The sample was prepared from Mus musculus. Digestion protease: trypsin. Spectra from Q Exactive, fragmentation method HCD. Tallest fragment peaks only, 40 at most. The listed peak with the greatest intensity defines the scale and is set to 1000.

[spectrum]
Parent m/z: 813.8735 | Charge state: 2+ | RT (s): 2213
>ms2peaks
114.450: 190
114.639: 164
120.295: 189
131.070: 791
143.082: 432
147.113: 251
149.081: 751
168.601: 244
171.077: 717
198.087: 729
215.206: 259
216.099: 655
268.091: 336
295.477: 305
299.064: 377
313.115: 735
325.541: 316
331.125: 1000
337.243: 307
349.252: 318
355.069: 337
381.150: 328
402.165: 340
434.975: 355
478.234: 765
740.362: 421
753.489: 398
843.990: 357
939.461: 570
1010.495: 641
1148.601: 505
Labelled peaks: 147.113 y1, 478.234 y4, 740.362 y6, 939.461 y8, 1010.495 y9, 216.099 b2, 331.125 b3, 402.165 b4, 198.087 b2-H2O, 313.115 b3-H2O, 143.082 int(AA)
Match: (+57.02)-GTDASQAAQYVAMEK
Probability correct: 70%
Alternative assignments: none of these (30%)